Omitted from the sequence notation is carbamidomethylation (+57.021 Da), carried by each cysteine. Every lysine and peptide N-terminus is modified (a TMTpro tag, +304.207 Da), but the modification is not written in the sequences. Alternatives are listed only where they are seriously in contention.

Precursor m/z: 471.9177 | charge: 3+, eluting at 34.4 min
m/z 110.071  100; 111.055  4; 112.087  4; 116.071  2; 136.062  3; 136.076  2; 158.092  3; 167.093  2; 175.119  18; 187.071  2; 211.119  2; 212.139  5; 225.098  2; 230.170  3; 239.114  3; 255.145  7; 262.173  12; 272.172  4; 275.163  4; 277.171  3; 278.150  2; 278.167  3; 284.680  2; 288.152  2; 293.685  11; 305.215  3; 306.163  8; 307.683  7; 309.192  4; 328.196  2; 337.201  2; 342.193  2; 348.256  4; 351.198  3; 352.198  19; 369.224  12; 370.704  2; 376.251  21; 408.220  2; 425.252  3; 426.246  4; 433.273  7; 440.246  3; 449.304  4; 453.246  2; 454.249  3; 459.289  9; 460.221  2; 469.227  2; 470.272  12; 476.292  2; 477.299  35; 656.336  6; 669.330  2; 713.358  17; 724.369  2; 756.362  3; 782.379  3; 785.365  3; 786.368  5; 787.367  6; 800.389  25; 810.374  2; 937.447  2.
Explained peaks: y1 at 175.12; y2 at 272.17; y3 at 369.22; y4 at 470.27; y6 at 656.34; y7 at 713.36; y8 at 800.39; y9 at 937.45; y9 2+ at 469.23; b1 at 376.25; b2 at 477.30; b3 2+ at 307.68; b4 2+ at 351.20; b6 2+ at 408.22; y1-NH3 at 158.09; y2-NH3 at 255.15; y3-NH3 at 352.20; y4-NH3 at 453.25; y8-H2O at 782.38; y9-H2O 2+ at 460.22; b2-H2O at 459.29; b4-H2O 2+ at 342.19; b5-H2O 2+ at 370.70; a1 at 348.26; a2 at 449.30; GE internal at 187.07; TH-CO internal at 211.12; HS internal at 225.10; TH internal at 239.11; imm H at 110.07; imm R-NH3 at 112.09; cleaved tag at 305.22
Assignment: ATHSGGETPPR
Probability correct: 99%
Theoretical neutral mass: 1412.7333 Da
Precursor mass error: -1.4 ppm
Bond coverage: 10 of 10
Protein match: Myosin light chain kinase 3 (MYLK3, Q32MK0)
Position in protein: 324-334
Protein's organism: Homo sapiens
Neutral mass: 1412.731 Da

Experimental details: Sample: Homo sapiens. The protease used was trypsin. MS/MS on Orbitrap Exploris 480, fragmentation by HCD.